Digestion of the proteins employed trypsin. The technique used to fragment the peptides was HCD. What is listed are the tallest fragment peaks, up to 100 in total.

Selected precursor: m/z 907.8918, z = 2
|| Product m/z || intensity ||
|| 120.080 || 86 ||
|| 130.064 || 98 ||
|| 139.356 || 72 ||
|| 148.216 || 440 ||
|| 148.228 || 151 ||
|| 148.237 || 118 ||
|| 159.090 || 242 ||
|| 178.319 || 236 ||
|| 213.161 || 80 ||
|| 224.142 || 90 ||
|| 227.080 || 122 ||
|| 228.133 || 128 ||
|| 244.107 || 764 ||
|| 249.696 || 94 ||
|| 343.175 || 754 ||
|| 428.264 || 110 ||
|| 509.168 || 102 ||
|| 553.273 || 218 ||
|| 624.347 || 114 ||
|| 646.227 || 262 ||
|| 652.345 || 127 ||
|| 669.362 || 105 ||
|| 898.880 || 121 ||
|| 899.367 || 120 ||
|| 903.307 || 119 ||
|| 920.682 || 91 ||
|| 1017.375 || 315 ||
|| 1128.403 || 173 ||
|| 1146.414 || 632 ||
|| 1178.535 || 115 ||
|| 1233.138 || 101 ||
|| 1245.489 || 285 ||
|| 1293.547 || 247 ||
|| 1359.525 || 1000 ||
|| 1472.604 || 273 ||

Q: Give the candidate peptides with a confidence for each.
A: WGVINVENEQHC[+125.0477]DF
Estimated probability: 0.99
Could also be: none close

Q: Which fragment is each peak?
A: y3 (509.168), y4 (646.227), y7 (1017.375), y8 (1146.414), y9 (1245.489), y10 (1359.525), y11 (1472.604), b2 (244.107), b3 (343.175), b6 (669.362), y8-H2O (1128.403), b5-NH3 (553.273), b6-NH3 (652.345), prec-H2O 2+ (898.880), prec-NH3 2+ (899.367), int(VI) (213.161), int(IN) (228.133), immonium F (120.080), immonium W (159.090)